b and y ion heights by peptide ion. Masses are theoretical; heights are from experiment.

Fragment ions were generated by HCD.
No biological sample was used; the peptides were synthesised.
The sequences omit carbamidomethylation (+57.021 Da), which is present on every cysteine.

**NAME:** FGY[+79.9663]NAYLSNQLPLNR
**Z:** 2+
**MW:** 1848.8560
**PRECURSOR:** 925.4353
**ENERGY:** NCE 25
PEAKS
175.119;6.0 <y1>
289.162;6.0 <y2>
402.246;3.0 <y3>
448.127;12.0 <b3>
499.299;100.0 <y4>
562.170;9.0 <b4>
612.383;17.0 <y5>
633.207;20.0 <b5>
740.441;7.0 <y6>
796.270;17.0 <b6>
854.484;15.0 <y7>
909.354;16.0 <b7>
941.516;57.0 <y8>
996.386;3.0 <b8>
1054.600;42.0 <y9>
1110.429;3.0 <b9>
1217.664;33.0 <y10>
1238.488;10.0 <b10>
1288.701;8.0 <y11>
1351.572;19.0 <b11>
1402.744;6.0 <y12>
$$$$

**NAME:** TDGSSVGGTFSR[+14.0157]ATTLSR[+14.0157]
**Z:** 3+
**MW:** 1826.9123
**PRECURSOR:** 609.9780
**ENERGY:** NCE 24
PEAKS
217.082;17.0 <b2>
274.103;5.0 <b3>
361.135;5.0 <b4>
448.167;2.0 <b5>
460.270;2.0 <y8++>
533.804;3.0 <y9++>
547.236;4.0 <b6>
584.328;3.0 <y10++>
612.838;15.0 <y11++>
641.349;100.0 <y12++>
690.883;30.0 <y13++>
734.399;45.0 <y14++>
777.915;12.0 <y15++>
806.426;62.0 <y16++>
863.940;7.0 <y17++>
$$$$

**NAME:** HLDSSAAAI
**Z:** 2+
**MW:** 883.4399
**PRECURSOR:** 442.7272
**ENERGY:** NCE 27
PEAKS
132.102;62.0 <y1>
203.139;39.0 <y2>
251.150;12.0 <b2>
306.143;4.0 <b6++>
341.661;6.0 <b7++>
366.177;6.0 <b3>
377.180;1.0 <b8++>
453.209;2.0 <b4>
540.241;9.0 <b5>
611.278;59.0 <b6>
682.315;100.0 <b7>
753.353;46.0 <b8>
$$$$

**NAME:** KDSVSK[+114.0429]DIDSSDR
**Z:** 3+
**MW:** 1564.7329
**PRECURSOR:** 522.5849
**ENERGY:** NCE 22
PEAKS
175.119;6.0 <y1>
244.129;5.0 <b2>
346.664;5.0 <y6++>
377.178;4.0 <y3>
380.203;5.0 <b6++>
430.230;12.0 <b4>
437.717;25.0 <b7++>
464.210;32.0 <y4>
494.259;45.0 <b8++>
525.247;8.0 <y8++>
551.772;23.0 <b9++>
568.763;12.0 <y9++>
579.237;100.0 <y5>
595.288;6.0 <b10++>
661.813;6.0 <y11++>
692.321;20.0 <y6>
696.318;5.0 <b12++>
719.326;21.0 <y12++>
759.400;4.0 <b6>
807.348;16.0 <y7>
874.427;13.0 <b7>
$$$$

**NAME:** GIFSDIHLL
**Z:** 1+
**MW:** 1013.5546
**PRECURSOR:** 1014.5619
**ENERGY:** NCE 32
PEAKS
171.113;2.0 <b2>
245.186;4.0 <y2>
318.181;11.0 <b3>
382.245;83.0 <y3>
405.213;4.0 <b4>
495.329;15.0 <y4>
520.240;29.0 <b5>
610.356;4.0 <y5>
633.324;21.0 <b6>
697.388;9.0 <y6>
770.383;100.0 <b7>
844.456;8.0 <y7>
883.467;56.0 <b8>
$$$$

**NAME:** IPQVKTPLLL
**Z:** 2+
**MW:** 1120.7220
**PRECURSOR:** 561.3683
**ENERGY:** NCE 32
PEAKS
132.102;16.0 <y1>
211.144;19.0 <b2>
245.186;27.0 <y2>
339.203;7.0 <b3>
382.737;22.0 <b7++>
438.271;5.0 <b4>
439.279;48.0 <b8++>
455.323;11.0 <y4>
495.821;13.0 <b9++>
504.826;100.0 <y9++>
556.370;6.0 <y5>
566.366;7.0 <b5>
667.414;16.0 <b6>
684.465;11.0 <y6>
764.466;18.0 <b7>
783.534;19.0 <y7>
877.551;30.0 <b8>
911.592;16.0 <y8>
990.635;6.0 <b9>
1008.645;7.0 <y9>
$$$$

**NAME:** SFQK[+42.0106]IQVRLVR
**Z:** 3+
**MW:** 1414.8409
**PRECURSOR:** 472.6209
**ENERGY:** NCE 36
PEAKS
175.119;21.0 <y1>
235.108;7.0 <b2>
272.190;1.0 <y4++>
274.187;3.0 <y2>
321.724;3.0 <y5++>
363.166;1.0 <b3>
385.753;14.0 <y6++>
387.271;5.0 <y3>
442.295;32.0 <y7++>
527.348;58.0 <y8++>
591.378;100.0 <y9++>
664.912;5.0 <y10++>
770.500;1.0 <y6>
883.584;1.0 <y7>
$$$$

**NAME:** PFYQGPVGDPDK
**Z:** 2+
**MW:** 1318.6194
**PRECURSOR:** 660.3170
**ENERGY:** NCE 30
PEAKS
147.113;42.0 <y1>
245.128;80.0 <b2>
262.140;8.0 <y2>
359.193;100.0 <y3>
408.192;27.0 <b3>
531.241;20.0 <y5>
536.250;31.0 <b4>
593.272;7.0 <b5>
727.362;25.0 <y7>
784.384;84.0 <y8>
912.442;20.0 <y9>
961.441;29.0 <b9>
1075.505;84.0 <y10>
1222.574;26.0 <y11>
$$$$

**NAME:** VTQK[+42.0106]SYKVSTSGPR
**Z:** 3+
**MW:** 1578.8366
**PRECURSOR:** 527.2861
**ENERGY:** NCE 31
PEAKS
201.123;14.0 <b2>
329.193;5.0 <y3>
416.225;15.0 <y4>
439.243;1.0 <b7++>
497.769;2.0 <y9++>
517.273;12.0 <y5>
541.285;15.0 <y10++>
604.305;39.0 <y6>
626.338;48.0 <y11++>
690.367;43.0 <y12++>
703.373;24.0 <y7>
740.891;100.0 <y13++>
831.468;9.0 <y8>
994.532;5.0 <y9>
1081.564;16.0 <y10>
1251.669;5.0 <y11>
$$$$

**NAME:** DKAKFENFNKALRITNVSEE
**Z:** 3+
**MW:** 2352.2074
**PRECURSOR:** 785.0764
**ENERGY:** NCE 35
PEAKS
148.060;100.0 <y1>
244.129;43.0 <b2>
277.103;8.9 <y2>
315.166;46.8 <b3>
364.135;11.4 <y3>
443.261;17.7 <b4>
590.330;11.4 <b5>
630.351;15.2 <y11++>
687.373;19.0 <y12++>
719.372;8.9 <b6>
833.415;16.5 <b7>
838.468;8.9 <b14++>
882.450;11.4 <y15++>
888.991;11.4 <b15++>
946.013;49.4 <b16++>
995.547;15.2 <b17++>
1039.063;13.9 <b18++>
1060.563;15.2 <y9>
1103.584;8.9 <b19++>
1131.600;17.7 <y10>
$$$$